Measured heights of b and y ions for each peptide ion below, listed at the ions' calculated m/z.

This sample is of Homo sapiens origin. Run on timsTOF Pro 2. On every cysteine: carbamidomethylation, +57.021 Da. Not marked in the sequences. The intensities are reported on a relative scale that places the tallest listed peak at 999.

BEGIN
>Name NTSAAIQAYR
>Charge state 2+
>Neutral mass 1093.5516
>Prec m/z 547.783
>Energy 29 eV
338.1823: 263 (y2)
409.2194: 58 (y3)
445.2041: 713 (b5)
537.2780: 356 (y4)
650.3621: 771 (y5)
721.3992: 789 (y6)
792.4363: 999 (y7)
879.4683: 619 (y8)
END

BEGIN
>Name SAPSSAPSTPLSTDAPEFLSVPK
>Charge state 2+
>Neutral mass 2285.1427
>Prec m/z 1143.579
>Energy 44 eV
244.1656: 927 (y2)
343.1612: 999 (b4)
430.2660: 652 (y4)
501.2303: 869 (b6)
685.3151: 666 (b8)
786.3628: 912 (b9)
916.5139: 565 (y8)
987.5510: 159 (y9)
1500.7944: 637 (y14)
END

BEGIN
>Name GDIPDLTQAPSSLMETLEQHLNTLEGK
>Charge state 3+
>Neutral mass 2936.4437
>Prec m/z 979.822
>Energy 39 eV
498.2195: 119 (b5)
547.3086: 825 (y5)
611.3035: 717 (b6)
712.3512: 467 (b7)
774.4356: 239 (y7)
840.4098: 489 (b8)
911.4469: 282 (b9)
921.9669: 423 (y16²⁺)
965.4830: 380 (y17²⁺)
1014.0093: 337 (y18²⁺)
1039.5531: 402 (y9)
1049.5278: 999 (y19²⁺)
1113.5571: 109 (y20²⁺)
1164.0811: 923 (y21²⁺)
1168.5957: 217 (y10)
1367.6656: 141 (b25²⁺)
1426.6882: 228 (b14)
END

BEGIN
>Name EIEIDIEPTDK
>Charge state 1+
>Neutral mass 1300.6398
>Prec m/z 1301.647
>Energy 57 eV
372.1765: 580 (b3)
460.2402: 162 (y4)
589.2828: 904 (y5)
600.2875: 742 (b5)
702.3668: 999 (y6)
713.3716: 904 (b6)
817.3938: 851 (y7)
842.4142: 797 (b7)
930.4778: 351 (y8)
1040.5146: 135 (b9)
1155.5416: 149 (b10)
1172.6045: 419 (y10)
END

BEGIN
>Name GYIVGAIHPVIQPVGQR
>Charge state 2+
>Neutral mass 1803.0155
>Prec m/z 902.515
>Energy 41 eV
360.1990: 726 (y3)
490.2660: 376 (b5)
556.3202: 285 (y5)
561.3031: 739 (b6)
674.3872: 428 (b7)
684.3787: 869 (y6)
811.4461: 519 (b8)
993.5840: 130 (y9)
1007.5673: 649 (b10)
1120.6514: 363 (b11)
1130.6429: 830 (y10)
1243.7269: 999 (y11)
1371.7855: 298 (y13)
1470.8540: 454 (y14)
1629.9111: 260 (b16)
END

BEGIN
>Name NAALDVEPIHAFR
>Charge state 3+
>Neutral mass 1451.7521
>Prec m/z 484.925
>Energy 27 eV
257.1244: 133 (b3)
322.1874: 81 (y2)
370.7137: 142 (y6²⁺)
393.2245: 86 (y3)
435.2350: 77 (y7²⁺)
484.7693: 99 (y8²⁺)
485.2354: 38 (b5)
530.2834: 133 (y4)
542.2827: 243 (y9²⁺)
566.2933: 87 (b11²⁺)
584.3038: 108 (b6)
598.8248: 229 (y10²⁺)
634.3433: 127 (y11²⁺)
639.8275: 151 (b12²⁺)
643.3674: 95 (y5)
669.8619: 140 (y12²⁺)
713.3464: 32 (b7)
740.4202: 999 (y6)
810.3992: 90 (b8)
869.4628: 176 (y7)
968.5312: 75 (y8)
1083.5582: 108 (y9)
1278.6477: 23 (b12)
END

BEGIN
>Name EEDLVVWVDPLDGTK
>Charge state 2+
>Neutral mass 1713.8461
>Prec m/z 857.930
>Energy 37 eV
305.1819: 115 (y3)
374.1194: 432 (b3)
420.2089: 55 (y4)
487.2035: 778 (b4)
533.2930: 201 (y5)
586.2719: 999 (b5)
630.3457: 422 (y6)
685.3403: 552 (b6)
745.3727: 261 (y7)
844.4411: 733 (y8)
871.4196: 246 (b7)
970.4880: 291 (b8)
1030.5204: 613 (y9)
1085.5150: 55 (b9)
1129.5887: 648 (y10)
1182.5677: 206 (b10)
1228.6572: 191 (y11)
1341.7413: 105 (y12)
1456.7682: 65 (y13)
END

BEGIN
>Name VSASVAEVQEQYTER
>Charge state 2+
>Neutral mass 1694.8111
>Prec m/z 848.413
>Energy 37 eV
304.1616: 922 (y2)
345.1768: 951 (b4)
405.2092: 432 (y3)
444.2453: 778 (b5)
515.2824: 817 (b6)
568.2726: 538 (y4)
644.3250: 768 (b7)
696.3311: 768 (y5)
743.3934: 577 (b8)
825.3737: 692 (y6)
871.4520: 538 (b9)
953.4323: 999 (y7)
1000.4946: 202 (b10)
1052.5007: 701 (y8)
1128.5531: 471 (b11)
1181.5433: 692 (y9)
1252.5804: 461 (y10)
1438.6809: 298 (y12)
END

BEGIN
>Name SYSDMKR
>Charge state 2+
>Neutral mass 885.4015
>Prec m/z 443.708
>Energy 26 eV
251.1026: 72 (b2)
303.2139: 174 (y2)
434.2544: 151 (y3)
549.2814: 261 (y4)
636.3134: 999 (y5)
799.3767: 212 (y6)
END

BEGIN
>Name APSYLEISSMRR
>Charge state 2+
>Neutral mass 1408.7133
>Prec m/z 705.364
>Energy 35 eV
636.3246: 387 (y5)
661.3192: 312 (b6)
861.4352: 575 (b8)
878.4512: 999 (y7)
991.5353: 312 (y8)
1235.6089: 599 (b11)
1241.6307: 874 (y10)
END

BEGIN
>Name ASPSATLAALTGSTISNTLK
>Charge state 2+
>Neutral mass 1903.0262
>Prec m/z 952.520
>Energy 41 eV
343.1612: 390 (b4)
361.2445: 368 (y3)
475.2875: 488 (y4)
515.2460: 488 (b6)
562.3195: 518 (y5)
628.3301: 781 (b7)
675.4036: 300 (y6)
699.3672: 999 (b8)
770.4043: 308 (b9)
776.4512: 285 (y7)
863.4833: 368 (y8)
883.4883: 263 (b10)
920.5048: 353 (y9)
984.5360: 849 (b11)
1021.5524: 871 (y10)
1041.5575: 218 (b12)
1128.5895: 218 (b13)
1134.6365: 300 (y11)
1205.6736: 473 (y12)
1229.6372: 608 (b14)
1276.7107: 586 (y13)
1342.7213: 195 (b15)
1389.7948: 526 (y14)
1644.8439: 526 (b18)
1648.9116: 75 (y17)
END

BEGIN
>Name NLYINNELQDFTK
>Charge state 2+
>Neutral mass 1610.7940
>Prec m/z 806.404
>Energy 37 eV
228.1343: 345 (b2)
248.1605: 321 (y2)
391.1976: 999 (b3)
395.2289: 380 (y3)
504.2816: 440 (b4)
510.2558: 446 (y4)
618.3246: 119 (b5)
638.3144: 464 (y5)
732.3675: 59 (b6)
751.3985: 202 (y6)
861.4101: 238 (b7)
880.4411: 202 (y7)
974.4942: 291 (b8)
994.4840: 172 (y8)
1102.5527: 238 (b9)
1108.5270: 749 (y9)
1221.6110: 387 (y10)
1384.6743: 59 (y11)
END

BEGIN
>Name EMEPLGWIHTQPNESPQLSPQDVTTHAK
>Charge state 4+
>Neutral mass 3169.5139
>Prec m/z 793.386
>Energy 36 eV
218.1499: 113 (y2)
261.0904: 118 (b2)
355.2088: 271 (y3)
390.1329: 362 (b3)
450.2327: 244 (y8²⁺)
456.2565: 375 (y4)
487.1857: 190 (b4)
498.7591: 999 (y9²⁺)
542.2751: 312 (y10²⁺)
557.3042: 244 (y5)
598.8171: 181 (y11²⁺)
656.3726: 127 (y6)
711.3728: 583 (y13²⁺)
754.8888: 249 (y14²⁺)
767.3614: 230 (b13²⁺)
771.3995: 276 (y7)
819.4101: 167 (y15²⁺)
831.8827: 240 (b14²⁺)
843.3705: 54 (b7)
875.3987: 597 (b15²⁺)
899.4581: 240 (y8)
924.9579: 235 (y17²⁺)
987.9543: 285 (b17²⁺)
988.9872: 199 (y18²⁺)
996.5109: 285 (y9)
1039.5111: 335 (y19²⁺)
1083.5430: 448 (y10)
1088.0125: 99 (b19²⁺)
1093.5135: 149 (b9)
1108.0405: 240 (y20²⁺)
1136.5388: 99 (b20²⁺)
1194.5612: 136 (b10)
1196.6270: 131 (y11)
1286.1329: 185 (y23²⁺)
1322.6198: 199 (b11)
1342.6750: 45 (y24²⁺)
1419.6726: 45 (b12)
1421.7383: 99 (y13)
END

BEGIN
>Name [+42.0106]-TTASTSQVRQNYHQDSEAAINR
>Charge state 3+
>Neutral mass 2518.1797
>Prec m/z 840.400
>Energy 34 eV
719.3206: 762 (b7)
758.8606: 628 (b13²⁺)
760.3948: 515 (y7)
822.8899: 505 (b14²⁺)
851.4062: 711 (y14²⁺)
875.4218: 247 (y8)
880.4033: 896 (b15²⁺)
900.9404: 906 (y15²⁺)
964.9697: 999 (y16²⁺)
1003.4803: 525 (y9)
1008.4857: 288 (y17²⁺)
1102.5256: 803 (y19²⁺)
1102.5487: 103 (b10)
1138.0442: 237 (y20²⁺)
1216.5917: 247 (b11)
END